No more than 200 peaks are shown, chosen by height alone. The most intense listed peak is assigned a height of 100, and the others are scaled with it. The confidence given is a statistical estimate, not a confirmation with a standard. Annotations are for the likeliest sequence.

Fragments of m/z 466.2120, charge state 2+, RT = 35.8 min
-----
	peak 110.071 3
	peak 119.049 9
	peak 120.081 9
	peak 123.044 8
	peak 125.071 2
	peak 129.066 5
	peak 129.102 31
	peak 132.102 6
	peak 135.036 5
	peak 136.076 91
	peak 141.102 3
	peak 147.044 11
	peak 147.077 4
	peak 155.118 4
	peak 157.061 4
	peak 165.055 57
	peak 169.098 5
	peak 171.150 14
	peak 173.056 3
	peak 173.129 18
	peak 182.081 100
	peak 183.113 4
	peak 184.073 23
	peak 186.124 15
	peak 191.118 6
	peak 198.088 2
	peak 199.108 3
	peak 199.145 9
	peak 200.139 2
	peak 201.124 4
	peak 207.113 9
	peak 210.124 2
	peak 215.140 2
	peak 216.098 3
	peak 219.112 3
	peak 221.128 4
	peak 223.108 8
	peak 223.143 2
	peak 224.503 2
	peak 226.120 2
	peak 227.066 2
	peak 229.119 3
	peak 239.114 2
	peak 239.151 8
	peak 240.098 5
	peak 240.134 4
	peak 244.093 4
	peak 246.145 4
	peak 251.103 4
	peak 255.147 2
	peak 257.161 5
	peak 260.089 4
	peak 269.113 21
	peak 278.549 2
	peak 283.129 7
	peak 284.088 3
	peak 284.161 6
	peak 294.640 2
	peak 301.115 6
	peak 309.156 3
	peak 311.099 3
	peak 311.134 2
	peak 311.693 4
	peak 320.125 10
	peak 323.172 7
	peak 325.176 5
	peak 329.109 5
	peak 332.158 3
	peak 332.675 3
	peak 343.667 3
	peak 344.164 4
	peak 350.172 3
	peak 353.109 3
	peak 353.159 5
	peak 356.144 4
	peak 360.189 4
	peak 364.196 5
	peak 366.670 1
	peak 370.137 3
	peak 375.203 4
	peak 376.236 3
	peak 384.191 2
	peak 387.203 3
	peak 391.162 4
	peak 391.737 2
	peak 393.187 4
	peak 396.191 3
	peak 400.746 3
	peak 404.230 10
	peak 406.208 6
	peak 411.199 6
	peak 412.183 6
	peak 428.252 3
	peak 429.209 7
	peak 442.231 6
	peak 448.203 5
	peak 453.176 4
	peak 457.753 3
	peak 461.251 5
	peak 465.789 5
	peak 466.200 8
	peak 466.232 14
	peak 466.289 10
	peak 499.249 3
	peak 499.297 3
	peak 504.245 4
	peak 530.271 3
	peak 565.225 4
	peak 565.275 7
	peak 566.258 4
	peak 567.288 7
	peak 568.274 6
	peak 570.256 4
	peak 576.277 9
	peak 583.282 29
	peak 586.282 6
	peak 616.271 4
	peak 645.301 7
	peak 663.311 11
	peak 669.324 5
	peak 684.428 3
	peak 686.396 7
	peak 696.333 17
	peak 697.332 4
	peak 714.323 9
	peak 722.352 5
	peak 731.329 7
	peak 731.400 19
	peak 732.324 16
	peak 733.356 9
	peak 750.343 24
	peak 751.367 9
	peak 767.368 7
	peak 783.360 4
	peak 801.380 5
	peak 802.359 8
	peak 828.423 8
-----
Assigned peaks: 120.081 = Imm-F, 136.076 = Imm-Y, 169.098 = b2-NH3, 182.081 = y1, 186.124 = b2, 239.151 = b3-H2O, 240.134 = b3-NH3, 251.103 = y2-H2O, 257.161 = b3, 260.089 = GDS internal, 269.113 = y2, 320.125 = FGD internal, 332.158 = b7^2+, 356.144 = y3, 366.670 = b8-H2O^2+, 376.236 = a4, 387.203 = b4-NH3, 391.162 = AFGD internal, 404.230 = b4, 461.251 = b5, 576.277 = b6, 645.301 = b7-H2O, 663.311 = b7, 722.352 = a8, 750.343 = b8
Suggested sequence: GKAFGDSSY
Match confidence: 99%
Competing matches: none in contention
Modified residues: none | Share of listed intensity explained: 34% | Protein match: Zinc finger protein 768 (ZNF768, Q9H5H4) | Species: Homo sapiens | Order not shown by the fragments: G1-K2
Likely co-fragmented peptide: QQATPGPAY (2+, m/z 466.73): 350.172 = y3, 429.209 = b4, 504.245 = y5, 583.282 = b6

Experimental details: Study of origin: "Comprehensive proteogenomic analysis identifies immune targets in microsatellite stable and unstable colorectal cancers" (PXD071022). The sample is from Homo sapiens. The sample: material: primary tumor tissue (colon); clinical group: colorectal adenocarcinoma; extract: HLA class I peptides (W6/32 immunoprecipitation). These are peptides measured without any protease digest. Spectra from Orbitrap Ascend.